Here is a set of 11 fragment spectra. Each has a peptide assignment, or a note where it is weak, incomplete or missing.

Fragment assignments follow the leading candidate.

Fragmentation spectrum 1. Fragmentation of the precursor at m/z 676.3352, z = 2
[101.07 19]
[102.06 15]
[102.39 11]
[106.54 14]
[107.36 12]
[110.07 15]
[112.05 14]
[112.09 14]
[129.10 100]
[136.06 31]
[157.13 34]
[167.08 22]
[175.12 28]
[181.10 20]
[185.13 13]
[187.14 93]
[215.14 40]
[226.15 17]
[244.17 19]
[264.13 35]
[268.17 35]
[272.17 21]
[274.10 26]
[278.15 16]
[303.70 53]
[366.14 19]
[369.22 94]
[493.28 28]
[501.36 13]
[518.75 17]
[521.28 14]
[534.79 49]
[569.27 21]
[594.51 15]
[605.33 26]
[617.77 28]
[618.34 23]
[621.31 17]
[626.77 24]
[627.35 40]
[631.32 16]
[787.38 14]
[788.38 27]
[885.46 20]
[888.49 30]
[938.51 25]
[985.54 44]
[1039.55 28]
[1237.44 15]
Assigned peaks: no assignments
Candidate: no reliable match

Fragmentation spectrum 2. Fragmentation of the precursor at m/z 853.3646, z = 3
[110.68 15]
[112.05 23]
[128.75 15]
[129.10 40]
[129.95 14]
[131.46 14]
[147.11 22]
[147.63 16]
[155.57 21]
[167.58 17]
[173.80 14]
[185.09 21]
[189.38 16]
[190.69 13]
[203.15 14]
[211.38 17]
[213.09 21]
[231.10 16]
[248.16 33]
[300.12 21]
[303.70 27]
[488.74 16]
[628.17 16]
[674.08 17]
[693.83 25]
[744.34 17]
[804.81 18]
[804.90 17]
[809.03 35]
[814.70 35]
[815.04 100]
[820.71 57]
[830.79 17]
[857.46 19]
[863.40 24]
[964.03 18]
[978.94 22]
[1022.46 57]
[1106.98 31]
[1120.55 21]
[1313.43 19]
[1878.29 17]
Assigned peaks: no assignments
Candidate: no peptide assigned

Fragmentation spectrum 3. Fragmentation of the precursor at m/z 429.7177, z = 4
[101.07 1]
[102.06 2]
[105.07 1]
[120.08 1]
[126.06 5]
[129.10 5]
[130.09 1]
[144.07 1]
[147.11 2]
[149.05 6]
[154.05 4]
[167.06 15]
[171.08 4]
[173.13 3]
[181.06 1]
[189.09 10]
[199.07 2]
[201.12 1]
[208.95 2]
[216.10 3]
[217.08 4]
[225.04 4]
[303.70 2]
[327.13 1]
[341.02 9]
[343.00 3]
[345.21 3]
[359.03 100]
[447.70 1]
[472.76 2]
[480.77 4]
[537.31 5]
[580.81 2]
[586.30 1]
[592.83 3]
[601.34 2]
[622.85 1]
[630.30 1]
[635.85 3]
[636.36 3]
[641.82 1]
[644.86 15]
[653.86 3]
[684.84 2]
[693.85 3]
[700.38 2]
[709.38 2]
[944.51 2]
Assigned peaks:
101.07 → immonium Q
102.06 → immonium E
120.08 → immonium F
129.10 → y1-18
130.09 → y1-17
147.11 → y1
173.13 → a2
201.12 → b2
345.21 → y3
480.77 → y8-98^2+
537.31 → y9-98^2+
586.30 → y9^2+
601.34 → y10-98^2+
641.82 → y10-17^2+
644.86 → y11-98^2+
684.84 → y11-18^2+
693.85 → y11^2+
709.38 → y12-98^2+
Candidate: LSESQLSFRRS[Phospho]PTK
Estimated probability: 70%
Next best: LSESQLS[Phospho]FRRSPTK 25%

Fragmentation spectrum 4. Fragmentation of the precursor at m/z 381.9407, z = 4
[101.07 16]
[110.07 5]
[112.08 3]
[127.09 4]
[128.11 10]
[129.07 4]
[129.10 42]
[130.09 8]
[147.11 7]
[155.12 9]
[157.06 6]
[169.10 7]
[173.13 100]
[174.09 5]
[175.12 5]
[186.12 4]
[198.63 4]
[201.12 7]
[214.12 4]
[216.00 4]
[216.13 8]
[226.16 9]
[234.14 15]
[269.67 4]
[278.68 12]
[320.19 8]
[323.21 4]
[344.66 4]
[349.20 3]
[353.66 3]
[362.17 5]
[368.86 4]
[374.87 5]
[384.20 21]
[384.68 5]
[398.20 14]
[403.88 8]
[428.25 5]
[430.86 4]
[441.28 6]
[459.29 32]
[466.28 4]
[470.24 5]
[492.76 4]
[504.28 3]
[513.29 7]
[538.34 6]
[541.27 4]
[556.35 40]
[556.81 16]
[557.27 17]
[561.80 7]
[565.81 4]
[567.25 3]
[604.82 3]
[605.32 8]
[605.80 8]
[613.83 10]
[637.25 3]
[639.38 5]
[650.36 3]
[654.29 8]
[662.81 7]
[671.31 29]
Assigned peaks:
129.10 → y1-18
130.09 → y1-17
147.11 → y1
173.13 → a2
186.12 → y5^3+
201.12 → b2
214.12 → int. VN
216.13 → y2-18
226.16 → int. PK
234.14 → y2
269.67 → y5-18^2+
278.68 → y5^2+
320.19 → y6-98^2+
323.21 → int. PPK
441.28 → y4-18
459.29 → y4
513.29 → y9-98^2+
538.34 → y5-18
556.35 → y5
556.81 → y10-98^2+
605.80 → y10^2+
613.83 → y11-98^2+
639.38 → y6-98
662.81 → y11^2+
Candidate: TVNSTRET[Phospho]PPKSK
Estimated probability: 95%
Next best: -

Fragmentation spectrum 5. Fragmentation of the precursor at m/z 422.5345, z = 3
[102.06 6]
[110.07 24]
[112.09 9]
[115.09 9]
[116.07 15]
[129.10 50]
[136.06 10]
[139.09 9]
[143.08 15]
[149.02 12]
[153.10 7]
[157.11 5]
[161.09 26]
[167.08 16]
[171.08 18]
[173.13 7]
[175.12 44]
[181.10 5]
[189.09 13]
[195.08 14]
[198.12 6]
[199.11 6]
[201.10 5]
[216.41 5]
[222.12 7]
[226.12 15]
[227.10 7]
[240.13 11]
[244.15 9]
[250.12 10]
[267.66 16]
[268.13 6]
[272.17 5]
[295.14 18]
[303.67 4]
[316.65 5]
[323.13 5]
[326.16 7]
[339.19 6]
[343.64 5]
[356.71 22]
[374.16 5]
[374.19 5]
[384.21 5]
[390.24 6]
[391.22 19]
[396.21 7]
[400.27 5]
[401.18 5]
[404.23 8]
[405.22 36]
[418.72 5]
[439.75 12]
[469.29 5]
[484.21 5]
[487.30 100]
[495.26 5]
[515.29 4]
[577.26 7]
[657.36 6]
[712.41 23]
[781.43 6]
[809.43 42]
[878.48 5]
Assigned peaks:
112.09 → immonium R-17
157.11 → y1-18
161.09 → a2
171.08 → b2-18
175.12 → y1
189.09 → b2
244.15 → y4^2+
326.16 → y8^3+
356.71 → y6^2+
390.24 → y3
391.22 → y7-98^2+
439.75 → y8-98^2+
469.29 → y4-18
487.30 → y4
712.41 → y6
781.43 → y7-98
878.48 → y8-98
Candidate: TSTPS[Phospho]PQPSKR
Estimated probability: 99%
Next best: -

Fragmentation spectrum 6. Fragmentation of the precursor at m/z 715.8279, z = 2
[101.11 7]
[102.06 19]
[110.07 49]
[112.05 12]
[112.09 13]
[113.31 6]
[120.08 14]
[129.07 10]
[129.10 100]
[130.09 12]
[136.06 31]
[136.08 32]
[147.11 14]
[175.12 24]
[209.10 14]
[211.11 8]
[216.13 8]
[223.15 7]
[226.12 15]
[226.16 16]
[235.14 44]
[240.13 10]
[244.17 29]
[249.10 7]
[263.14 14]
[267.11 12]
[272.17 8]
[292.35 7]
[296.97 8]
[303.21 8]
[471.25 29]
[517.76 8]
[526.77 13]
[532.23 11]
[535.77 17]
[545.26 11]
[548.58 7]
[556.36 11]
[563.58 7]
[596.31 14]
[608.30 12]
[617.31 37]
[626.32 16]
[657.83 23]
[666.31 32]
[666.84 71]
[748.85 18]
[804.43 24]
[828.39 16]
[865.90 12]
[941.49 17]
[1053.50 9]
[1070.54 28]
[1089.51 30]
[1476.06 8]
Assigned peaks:
101.11 → immonium K
102.06 → immonium E
110.07 → immonium H
112.09 → immonium R-17
120.08 → immonium F
129.10 → y1-18
130.09 → y1-17
136.08 → immonium Y
147.11 → y1
226.16 → y2-18
235.14 → a2
244.17 → y2
249.10 → int. EH-18
263.14 → b2
267.11 → int. EH
471.25 → y8-98^2+
535.77 → y9-98^2+
545.26 → b9-98^2+
617.31 → y10-98^2+
666.31 → y10^2+
666.84 → prec-98^2+
804.43 → y7-98
941.49 → y8-98
1070.54 → y9-98
1089.51 → b9-98
Candidate: VYEHTSRFS[Phospho]PK
Estimated probability: 45%
Next best: VYEHTS[Phospho]RFSPK 30%; VYEHT[Phospho]SRFSPK 20%

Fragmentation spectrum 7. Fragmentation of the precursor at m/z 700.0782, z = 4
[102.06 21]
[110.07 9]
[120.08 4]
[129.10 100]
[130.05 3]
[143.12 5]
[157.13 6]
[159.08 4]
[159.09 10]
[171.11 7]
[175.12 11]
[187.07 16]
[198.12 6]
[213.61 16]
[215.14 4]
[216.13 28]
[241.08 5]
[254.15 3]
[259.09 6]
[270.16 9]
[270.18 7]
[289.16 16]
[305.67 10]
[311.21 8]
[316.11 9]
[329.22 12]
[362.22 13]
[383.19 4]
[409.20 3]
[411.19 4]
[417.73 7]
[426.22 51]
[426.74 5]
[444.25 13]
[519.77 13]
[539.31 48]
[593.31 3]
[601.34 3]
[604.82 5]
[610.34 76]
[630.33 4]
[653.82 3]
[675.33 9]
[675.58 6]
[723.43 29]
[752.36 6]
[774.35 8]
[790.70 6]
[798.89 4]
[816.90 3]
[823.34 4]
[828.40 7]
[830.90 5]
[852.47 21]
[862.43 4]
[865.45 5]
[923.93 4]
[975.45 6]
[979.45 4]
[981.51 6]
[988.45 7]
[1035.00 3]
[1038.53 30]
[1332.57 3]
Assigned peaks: no assignments
Candidate: none found

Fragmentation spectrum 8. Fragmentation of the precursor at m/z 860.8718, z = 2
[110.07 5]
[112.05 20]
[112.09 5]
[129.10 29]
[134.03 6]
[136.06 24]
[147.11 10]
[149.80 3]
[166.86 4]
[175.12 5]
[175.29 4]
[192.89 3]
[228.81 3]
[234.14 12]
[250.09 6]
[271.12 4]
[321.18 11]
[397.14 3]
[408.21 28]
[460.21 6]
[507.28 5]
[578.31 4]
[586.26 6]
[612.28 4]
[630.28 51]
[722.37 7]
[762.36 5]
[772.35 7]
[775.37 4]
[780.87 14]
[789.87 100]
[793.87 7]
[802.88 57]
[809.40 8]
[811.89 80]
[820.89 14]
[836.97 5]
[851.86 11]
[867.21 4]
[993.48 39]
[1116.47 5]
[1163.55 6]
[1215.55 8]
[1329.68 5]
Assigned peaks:
112.09 → immonium R-17
129.10 → y1-18
147.11 → y1
234.14 → y2
321.18 → y3
408.21 → y4
460.21 → b4
507.28 → y5
578.31 → y6
630.28 → b6-98
722.37 → y8
809.40 → y9
811.89 → prec-98^2+
851.86 → prec-18^2+
993.48 → y11
1163.55 → y13-98
1215.55 → b13-98
Candidate: TSRDTS[Phospho]PSSGSAVSSSK
Estimated probability: 85%
Next best: TSRDT[Phospho]SPSSGSAVSSSK 10%

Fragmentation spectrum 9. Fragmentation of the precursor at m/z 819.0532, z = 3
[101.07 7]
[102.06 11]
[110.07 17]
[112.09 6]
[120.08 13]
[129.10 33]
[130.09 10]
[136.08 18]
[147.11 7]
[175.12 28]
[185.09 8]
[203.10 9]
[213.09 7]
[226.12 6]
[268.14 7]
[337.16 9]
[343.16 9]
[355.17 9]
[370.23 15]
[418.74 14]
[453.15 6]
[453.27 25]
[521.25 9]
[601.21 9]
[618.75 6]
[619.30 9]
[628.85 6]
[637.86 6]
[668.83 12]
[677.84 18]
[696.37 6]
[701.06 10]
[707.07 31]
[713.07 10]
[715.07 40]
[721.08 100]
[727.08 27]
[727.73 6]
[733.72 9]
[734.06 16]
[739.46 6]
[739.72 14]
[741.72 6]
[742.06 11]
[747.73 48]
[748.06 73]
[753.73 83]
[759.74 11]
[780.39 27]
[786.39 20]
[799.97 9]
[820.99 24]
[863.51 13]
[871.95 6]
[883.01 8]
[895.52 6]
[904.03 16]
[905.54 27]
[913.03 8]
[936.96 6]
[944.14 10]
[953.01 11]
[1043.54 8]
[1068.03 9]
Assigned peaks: no assignments
Candidate: unassigned

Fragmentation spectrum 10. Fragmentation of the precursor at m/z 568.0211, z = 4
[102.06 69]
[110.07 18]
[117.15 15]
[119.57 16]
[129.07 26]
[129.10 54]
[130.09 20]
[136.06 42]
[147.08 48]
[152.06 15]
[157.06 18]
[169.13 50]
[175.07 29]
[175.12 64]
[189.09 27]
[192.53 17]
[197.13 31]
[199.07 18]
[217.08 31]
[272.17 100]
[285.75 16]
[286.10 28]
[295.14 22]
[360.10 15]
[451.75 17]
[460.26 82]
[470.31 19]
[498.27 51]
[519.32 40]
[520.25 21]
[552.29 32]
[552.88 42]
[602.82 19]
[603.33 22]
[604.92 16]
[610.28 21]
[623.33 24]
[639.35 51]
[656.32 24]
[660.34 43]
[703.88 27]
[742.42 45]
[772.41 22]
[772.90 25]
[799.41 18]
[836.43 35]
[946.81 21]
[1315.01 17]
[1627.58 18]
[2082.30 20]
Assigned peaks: no assignments
Candidate: none found

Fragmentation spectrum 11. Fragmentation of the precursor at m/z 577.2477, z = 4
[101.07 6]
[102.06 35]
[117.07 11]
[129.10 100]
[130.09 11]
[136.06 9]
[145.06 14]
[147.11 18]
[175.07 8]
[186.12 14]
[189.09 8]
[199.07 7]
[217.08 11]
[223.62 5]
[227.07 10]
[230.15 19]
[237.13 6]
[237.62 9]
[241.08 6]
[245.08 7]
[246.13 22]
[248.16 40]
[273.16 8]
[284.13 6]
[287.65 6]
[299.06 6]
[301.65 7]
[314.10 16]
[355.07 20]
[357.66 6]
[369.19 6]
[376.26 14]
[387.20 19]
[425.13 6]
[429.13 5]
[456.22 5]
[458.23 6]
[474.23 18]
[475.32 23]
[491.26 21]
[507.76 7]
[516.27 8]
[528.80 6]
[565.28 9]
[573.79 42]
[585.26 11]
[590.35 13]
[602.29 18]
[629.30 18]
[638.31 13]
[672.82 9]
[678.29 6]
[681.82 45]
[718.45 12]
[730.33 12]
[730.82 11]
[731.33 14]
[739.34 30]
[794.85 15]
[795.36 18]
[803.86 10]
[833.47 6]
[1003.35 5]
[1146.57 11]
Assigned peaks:
101.07 → immonium Q
102.06 → immonium E
117.07 → a2
129.10 → y1-18
130.09 → y1-17
145.06 → b2
147.11 → y1
186.12 → int. GK
189.09 → int. SE-28
199.07 → int. SE-18
217.08 → int. SE
227.07 → int. ED-18
230.15 → y2-18
237.62 → b5^2+
245.08 → int. ED
248.16 → y2
273.16 → b3
301.65 → b6^2+
357.66 → b7-17^2+
369.19 → b4-18
376.26 → y3
387.20 → b4
456.22 → b5-18
458.23 → int. KNSQ
474.23 → b5
475.32 → y4
516.27 → y9-98^2+
573.79 → y10-98^2+
585.26 → b6-17
590.35 → y5
602.29 → b6
638.31 → y11-98^2+
678.29 → y11-18^2+
681.82 → y12-98^2+
718.45 → y6
731.33 → b7
739.34 → y13-98^2+
803.86 → y14-98^2+
833.47 → y7
1146.57 → y10-98
Candidate: SGKNSQEDSEDS[Phospho]EDKDVKTK
Estimated probability: 99%
Next best: -

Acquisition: Taxon: Homo sapiens. Acquisition was done on Q Exactive HF.